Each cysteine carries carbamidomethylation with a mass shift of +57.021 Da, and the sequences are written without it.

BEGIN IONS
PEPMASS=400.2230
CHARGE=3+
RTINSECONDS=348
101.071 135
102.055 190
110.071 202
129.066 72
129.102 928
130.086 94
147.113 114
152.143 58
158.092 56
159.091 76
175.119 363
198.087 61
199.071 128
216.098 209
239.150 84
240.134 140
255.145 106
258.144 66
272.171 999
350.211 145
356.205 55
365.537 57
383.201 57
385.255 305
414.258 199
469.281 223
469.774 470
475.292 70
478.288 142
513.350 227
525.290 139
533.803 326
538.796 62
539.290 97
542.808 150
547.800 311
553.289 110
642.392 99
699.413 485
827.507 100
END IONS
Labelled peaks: 175.119 y1 +R; 272.171 y2 +P; 385.255 y3 +I; 513.350 y4 +K; 642.392 y5 +E; 699.413 y6 +G; 350.211 y6(2+); 827.507 y7 +K; 414.258 y7(2+); 478.288 y8(2+) +Q; 542.808 y9(2+) +E; 158.092 y1-17; 255.145 y2-17; 469.281 y8-18(2+); 469.774 y8-17(2+); 533.803 y9-18(2+); 216.098 a2; 240.134 internal EK-18; 258.144 internal EK; 101.071 Imm-Q; 102.055 Imm-E
Peptide candidates:
1) NEQKGEKIPR, 0.99
Modified residues: none
Molecular formula: C50H87N17O17
Error: +0.5 ppm
Cleavages seen: 9 of 9
Order not fixed by the main ion series: none

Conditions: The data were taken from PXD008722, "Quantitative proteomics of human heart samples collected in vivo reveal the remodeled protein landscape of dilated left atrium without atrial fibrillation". The sample derives from Homo sapiens. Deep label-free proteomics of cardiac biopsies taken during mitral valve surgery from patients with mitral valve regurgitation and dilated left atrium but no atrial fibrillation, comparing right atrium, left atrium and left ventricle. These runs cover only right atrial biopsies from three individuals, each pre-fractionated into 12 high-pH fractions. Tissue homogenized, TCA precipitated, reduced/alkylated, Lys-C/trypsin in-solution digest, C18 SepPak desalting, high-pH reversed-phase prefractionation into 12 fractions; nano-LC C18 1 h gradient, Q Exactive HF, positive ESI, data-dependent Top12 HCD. Conditions of this sample: material: right atrium biopsy; clinical group: mitral valve regurgitation; fraction: 6. Digestion protease: trypsin. The data were collected using HCD fragmentation.